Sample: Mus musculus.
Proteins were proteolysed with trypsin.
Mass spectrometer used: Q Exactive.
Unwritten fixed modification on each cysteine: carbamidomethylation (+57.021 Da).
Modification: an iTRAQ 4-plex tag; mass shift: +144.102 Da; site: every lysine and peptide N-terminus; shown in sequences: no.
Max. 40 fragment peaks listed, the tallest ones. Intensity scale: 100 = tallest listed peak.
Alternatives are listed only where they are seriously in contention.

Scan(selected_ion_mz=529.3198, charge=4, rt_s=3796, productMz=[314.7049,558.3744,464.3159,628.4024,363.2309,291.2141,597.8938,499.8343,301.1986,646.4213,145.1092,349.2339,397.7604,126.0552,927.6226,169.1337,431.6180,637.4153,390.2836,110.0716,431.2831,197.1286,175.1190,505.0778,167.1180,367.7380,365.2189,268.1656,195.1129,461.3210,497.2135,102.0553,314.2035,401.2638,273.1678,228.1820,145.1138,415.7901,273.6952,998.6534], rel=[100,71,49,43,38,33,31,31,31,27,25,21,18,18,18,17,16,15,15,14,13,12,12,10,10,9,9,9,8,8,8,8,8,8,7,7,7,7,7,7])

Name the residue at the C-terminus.
It is lysine (K).

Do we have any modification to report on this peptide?
Yes. Modification list: phosphorylation on T3.

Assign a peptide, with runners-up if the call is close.
QKT[Phospho]PPPVAPKPAVK [almost certain, 99%]

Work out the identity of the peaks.
145.11 tag ion
167.12 internal-PP-CO
169.13 internal-PV-CO
195.11 internal-PP
197.13 internal-PV
268.17 internal-PVA
273.17 b1
291.21 y1
314.70 b3-H3PO4++
363.23 b4-H3PO4++
365.22 internal-PPVA
390.28 y2
415.79 y5++
431.28 y10+++
431.62 y10+++ 13C
461.32 y3
464.32 y6++
499.83 y7++
558.37 y4
597.89 y9++
628.40 b3-H3PO4
637.42 internal-PVAPK
646.42 y10++
927.62 y6
998.65 y7

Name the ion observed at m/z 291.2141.
You are looking at y1 at m/z 291.2141, which corresponds to the last residue (K), charge 1+.

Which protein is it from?
Synaptopodin-2 (Synpo2, Q91YE8), residues 742 to 755.

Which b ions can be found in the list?
b1.

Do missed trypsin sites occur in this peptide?
1, namely after K2.